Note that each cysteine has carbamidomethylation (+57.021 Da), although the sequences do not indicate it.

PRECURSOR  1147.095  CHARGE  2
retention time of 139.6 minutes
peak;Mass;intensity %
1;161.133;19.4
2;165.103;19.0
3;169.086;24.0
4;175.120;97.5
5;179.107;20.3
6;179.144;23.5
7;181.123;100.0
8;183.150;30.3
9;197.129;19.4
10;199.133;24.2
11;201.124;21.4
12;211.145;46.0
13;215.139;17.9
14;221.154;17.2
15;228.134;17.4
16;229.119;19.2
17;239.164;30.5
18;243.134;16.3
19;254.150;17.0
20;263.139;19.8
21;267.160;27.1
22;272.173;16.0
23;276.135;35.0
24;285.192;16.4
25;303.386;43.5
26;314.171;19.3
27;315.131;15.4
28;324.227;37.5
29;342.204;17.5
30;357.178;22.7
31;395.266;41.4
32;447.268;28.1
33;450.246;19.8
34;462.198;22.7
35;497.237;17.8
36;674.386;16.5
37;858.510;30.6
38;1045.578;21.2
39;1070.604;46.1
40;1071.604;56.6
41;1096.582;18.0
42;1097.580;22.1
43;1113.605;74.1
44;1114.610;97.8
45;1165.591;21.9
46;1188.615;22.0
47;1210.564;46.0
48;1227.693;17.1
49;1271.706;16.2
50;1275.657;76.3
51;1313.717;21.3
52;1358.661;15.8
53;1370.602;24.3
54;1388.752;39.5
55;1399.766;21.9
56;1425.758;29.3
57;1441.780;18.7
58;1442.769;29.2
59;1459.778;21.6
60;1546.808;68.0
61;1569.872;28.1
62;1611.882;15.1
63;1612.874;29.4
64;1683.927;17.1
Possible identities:
1) LNEYNISAISGGTDAIAEVTVR (0.90)
Chemical formula: C98H161N27O36 | Monoisotopic mass: 2292.1598 Da | Matched intensity: 34% | Cleavages seen: 10 of 21 | Observed mass: 2292.175 Da
Peak identities: 175.120 (y1) | 228.134 (b2) | 314.171 (int IAE) | 357.178 (b3) | 674.386 (y6) | 858.510 (y8) | 1113.605 (y11-H2O) | 1114.610 (y11-H2O 13C) | 1188.615 (y12) | 1275.657 (y13) | 1388.752 (y14) | 1441.780 (y15-H2O) | 1442.769 (y15-NH3) | 1459.778 (y15) | 1546.808 (y16)

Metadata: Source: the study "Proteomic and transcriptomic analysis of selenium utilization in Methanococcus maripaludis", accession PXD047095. The sample comes from Methanococcus maripaludis. Experimental condition: strain: JJ (DSM 2067); genome: CP026606; material: cells; medium: McSe medium. Proteins were proteolysed with trypsin. Instrument: Q Exactive; fragmentation: HCD.